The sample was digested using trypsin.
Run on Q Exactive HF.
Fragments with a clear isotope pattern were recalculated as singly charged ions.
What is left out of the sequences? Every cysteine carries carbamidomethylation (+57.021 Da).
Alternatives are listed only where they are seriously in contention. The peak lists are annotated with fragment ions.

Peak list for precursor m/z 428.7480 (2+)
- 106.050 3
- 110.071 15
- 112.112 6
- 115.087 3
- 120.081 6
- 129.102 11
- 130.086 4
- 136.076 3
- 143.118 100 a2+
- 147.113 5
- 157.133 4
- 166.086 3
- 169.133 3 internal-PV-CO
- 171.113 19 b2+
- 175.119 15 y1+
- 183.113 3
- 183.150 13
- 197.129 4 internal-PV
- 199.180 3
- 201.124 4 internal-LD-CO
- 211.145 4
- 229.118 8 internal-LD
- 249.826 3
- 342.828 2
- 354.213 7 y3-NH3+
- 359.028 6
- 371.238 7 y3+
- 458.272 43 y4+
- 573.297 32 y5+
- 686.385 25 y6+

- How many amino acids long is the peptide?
  8 residues in total.

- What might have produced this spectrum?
  GLLDSPVR 0.99